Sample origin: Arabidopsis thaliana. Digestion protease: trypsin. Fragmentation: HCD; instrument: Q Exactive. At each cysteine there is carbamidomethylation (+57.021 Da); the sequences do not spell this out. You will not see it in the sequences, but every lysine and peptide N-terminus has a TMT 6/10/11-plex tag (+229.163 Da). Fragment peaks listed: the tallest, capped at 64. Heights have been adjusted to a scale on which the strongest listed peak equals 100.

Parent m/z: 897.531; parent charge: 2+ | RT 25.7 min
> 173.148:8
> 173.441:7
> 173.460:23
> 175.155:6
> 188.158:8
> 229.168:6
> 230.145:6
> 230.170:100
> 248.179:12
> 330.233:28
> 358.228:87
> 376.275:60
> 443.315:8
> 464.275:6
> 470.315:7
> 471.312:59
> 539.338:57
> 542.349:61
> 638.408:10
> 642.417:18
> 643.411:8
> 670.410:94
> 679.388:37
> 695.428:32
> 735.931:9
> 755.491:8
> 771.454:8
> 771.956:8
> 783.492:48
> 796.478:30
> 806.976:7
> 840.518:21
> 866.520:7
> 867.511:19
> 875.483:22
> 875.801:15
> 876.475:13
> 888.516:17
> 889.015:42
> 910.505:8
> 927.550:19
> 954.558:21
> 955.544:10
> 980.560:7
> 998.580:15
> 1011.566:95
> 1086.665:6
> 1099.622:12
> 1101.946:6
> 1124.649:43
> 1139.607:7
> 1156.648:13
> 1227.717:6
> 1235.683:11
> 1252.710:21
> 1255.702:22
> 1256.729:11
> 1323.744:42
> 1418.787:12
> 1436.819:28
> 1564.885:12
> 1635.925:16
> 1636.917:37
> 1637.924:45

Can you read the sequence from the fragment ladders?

The neutral mass calculated from the precursor m/z 897.531 and charge 2+ is 1793.047 Da.

y series, reading in from the C-terminus, initial value water plus a proton (19.018):
y1 376.275: +357.257 = K(+229.16)
y2 539.338: +163.063 = Y
y3 638.408: +99.070 = V
y4 695.428: +57.020 = G
y5 796.478: +101.050 = T
y6 867.511: +71.033 = A
y8 1011.566: +144.055 = a gap that fits G + S (order open)
y9 1124.649: +113.083 = L/I
y10 1252.710: +128.061 = Q
y11 1323.744: +71.034 = A
y12 1436.819: +113.075 = L/I
How far from the last y ion to MH+? 357.24 = Q with the terminal +229.16

b-ion series, N-terminus onward, starting at 1.007 (a proton):
b1 358.228: +357.221 = Q with the terminal +229.16
b2 471.312: +113.084 = L/I
b3 542.349: +71.037 = A
b4 670.410: +128.061 = Q
b5 783.492: +113.082 = L/I
b6 840.518: +57.026 = G
b7 927.550: +87.032 = S
b8 998.580: +71.030 = A
b9 1099.622: +101.042 = T
b10 1156.648: +57.026 = G
b12 1418.787: +262.139 = a gap that fits V + Y (order open)
(MH+ - H2O) less the final b ion: 357.26 = K(+229.16)

The assignment is QLAQLGSATGVYK, and calculation gives its mass as 1793.045 Da. The masses do not tell L from I, so that choice is not read from the ladders.

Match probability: 99%
Marked peaks:
tag ion 230.170
a(1) 330.233
b(1) 358.228
y(1) 376.275
a(2) 443.315
b(2) 471.312
y(2) 539.338
b(3) 542.349
y(3) 638.408
a(4) 642.417
b(4) 670.410
y(4) 695.428
a(5) 755.491
b(5) 783.492
y(5) 796.478
b(6) 840.518
y(6) 867.511
p-H2O++ 888.516
p-NH3++ 889.015
b(7) 927.550
b(8)-H2O 980.560
b(8) 998.580
y(8) 1011.566
b(9) 1099.622
y(9) 1124.649
b(10) 1156.648
y(10)-NH3 1235.683
y(10) 1252.710
y(11) 1323.744
b(12) 1418.787
y(12) 1436.819